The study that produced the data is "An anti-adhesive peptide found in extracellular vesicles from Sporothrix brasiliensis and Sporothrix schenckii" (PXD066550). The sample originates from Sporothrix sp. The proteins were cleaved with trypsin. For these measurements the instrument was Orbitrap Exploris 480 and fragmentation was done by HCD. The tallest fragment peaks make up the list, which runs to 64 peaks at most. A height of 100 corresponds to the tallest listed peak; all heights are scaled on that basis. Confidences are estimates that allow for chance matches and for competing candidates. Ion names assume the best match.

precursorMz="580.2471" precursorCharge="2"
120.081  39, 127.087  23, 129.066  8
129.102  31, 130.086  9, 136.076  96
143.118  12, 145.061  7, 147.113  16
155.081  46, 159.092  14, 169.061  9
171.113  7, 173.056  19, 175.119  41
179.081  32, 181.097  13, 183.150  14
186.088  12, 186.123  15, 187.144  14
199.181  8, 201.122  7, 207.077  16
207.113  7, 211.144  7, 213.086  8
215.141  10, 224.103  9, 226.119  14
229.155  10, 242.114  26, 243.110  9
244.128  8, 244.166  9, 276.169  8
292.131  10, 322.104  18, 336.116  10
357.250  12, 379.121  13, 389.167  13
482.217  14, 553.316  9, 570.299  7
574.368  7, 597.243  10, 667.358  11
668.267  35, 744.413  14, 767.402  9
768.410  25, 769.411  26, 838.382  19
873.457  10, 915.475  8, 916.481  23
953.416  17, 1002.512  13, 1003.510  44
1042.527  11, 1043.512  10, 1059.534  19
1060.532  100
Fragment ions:
ion	m/z
y1	175.119
y3	482.217
y4	597.243
y7	838.382
y8	953.416
b1	207.077
b2	322.104
b3	379.121
a1	179.081
imm. F	120.081
imm. Y	136.076
Best candidate: [Carbamyl]-YDGIADC[Carbamidomethyl]FR 0.85
Mods: carbamylation on the N-terminus and carbamidomethylation on C7
Elemental formula: C49H70N14O17S
Intensity explained: 27%
Bond coverage: 6 of 8
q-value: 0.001
Neutral mass: 1158.480 Da
Order taken from the database: I4-A5, C7-F8